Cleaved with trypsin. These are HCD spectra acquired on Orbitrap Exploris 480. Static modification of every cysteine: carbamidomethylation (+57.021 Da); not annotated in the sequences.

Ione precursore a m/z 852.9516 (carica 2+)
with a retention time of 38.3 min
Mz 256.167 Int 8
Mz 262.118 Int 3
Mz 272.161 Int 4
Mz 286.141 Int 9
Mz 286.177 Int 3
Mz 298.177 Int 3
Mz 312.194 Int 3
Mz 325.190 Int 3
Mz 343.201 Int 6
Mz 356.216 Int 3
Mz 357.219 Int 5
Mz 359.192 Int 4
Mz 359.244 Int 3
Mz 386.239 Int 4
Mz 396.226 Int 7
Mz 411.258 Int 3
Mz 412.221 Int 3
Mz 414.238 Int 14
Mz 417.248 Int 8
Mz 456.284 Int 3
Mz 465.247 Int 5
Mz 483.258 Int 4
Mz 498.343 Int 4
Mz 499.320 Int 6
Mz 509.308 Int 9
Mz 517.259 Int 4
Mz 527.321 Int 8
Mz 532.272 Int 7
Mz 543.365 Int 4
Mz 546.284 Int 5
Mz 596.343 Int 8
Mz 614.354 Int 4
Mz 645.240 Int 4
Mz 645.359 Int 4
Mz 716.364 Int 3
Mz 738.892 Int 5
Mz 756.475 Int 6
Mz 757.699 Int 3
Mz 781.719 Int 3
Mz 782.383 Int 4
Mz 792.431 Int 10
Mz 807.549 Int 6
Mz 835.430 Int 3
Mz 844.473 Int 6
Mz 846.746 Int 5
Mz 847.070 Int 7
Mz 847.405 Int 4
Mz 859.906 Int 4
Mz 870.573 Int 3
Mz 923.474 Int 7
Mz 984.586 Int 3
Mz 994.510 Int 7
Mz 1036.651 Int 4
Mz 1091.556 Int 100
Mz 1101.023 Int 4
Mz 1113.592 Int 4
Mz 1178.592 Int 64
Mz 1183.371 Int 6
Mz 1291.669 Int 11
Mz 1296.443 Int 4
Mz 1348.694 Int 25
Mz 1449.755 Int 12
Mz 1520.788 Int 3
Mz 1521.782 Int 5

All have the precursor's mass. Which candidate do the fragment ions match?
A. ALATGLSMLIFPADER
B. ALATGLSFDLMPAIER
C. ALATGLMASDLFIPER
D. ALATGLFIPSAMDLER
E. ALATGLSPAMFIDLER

The peptide is ALATGLSPAMFIDLER (E). Counting the matched b and y ions gives 12 for A, 14 for B, 9 for C, 11 for D and 18 for E.

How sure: 0.99
Peak assignments: y3 (417.248) | y4 (532.272) | y5 (645.359) | y6 (792.431) | y7 (923.474) | y8 (994.510) | y9 (1091.556) | y9 2+ (546.284) | y10 (1178.592) | y11 (1291.669) | y12 (1348.694) | y13 (1449.755) | y14 (1520.788) | b3 (256.167) | b4 (357.219) | b5 (414.238) | b6 (527.321) | b7 (614.354) | y13-H2O 2+ (716.364) | b5-H2O (396.226) | b6-H2O (509.308) | b7-H2O (596.343) | a5 (386.239) | internal-TGL (272.161) | internal-LAT (286.177) | internal-LSP (298.177) | internal-LATG (343.201) | internal-TGLS (359.192) | y14 isotope (1521.782)